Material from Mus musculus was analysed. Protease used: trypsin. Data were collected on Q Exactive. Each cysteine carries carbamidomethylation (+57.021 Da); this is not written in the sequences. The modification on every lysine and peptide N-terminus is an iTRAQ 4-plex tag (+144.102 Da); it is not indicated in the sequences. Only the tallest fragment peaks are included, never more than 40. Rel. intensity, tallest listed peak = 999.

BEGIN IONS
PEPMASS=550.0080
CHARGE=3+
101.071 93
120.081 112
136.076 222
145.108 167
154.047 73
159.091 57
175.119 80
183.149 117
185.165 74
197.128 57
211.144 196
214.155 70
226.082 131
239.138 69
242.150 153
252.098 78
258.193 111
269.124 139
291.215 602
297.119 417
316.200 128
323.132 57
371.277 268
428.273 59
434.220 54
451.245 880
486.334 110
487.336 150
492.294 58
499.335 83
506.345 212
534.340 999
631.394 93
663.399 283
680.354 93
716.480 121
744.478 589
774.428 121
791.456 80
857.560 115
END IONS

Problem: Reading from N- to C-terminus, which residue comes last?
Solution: K (lysine).

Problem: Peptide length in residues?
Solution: 11 residues.

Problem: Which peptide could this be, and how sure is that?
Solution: LLYPLLQIVCK
ID confidence: 0.99
Close rivals: nothing close

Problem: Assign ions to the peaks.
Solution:
291.215: y1 +K
451.245: y2 +C
663.399: y4 +IV
791.456: y5 +Q
258.193: b1 +L
371.277: b2 +L
534.340: b3 +Y
631.394: b4 +P
744.478: b5 +L
857.560: b6 +L
434.220: y2-17
774.428: y5-17
506.345: a3
716.480: a5
183.149: PL-28 internal
211.144: PL internal
214.155: LQ-28 internal
242.150: LQ internal
101.071: Imm-Q
136.076: Imm-Y
145.108: cleaved tag

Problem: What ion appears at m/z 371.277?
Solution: The peak at m/z 371.277 is b2: the first 2 residues (LL), charge 1+.

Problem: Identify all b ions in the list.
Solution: b1, b2, b3, b4, b5 and b6.

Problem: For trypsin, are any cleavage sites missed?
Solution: No site was missed.

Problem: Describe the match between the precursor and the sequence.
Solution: The m/z calculates to 550.0085, so the error is -0.9 ppm.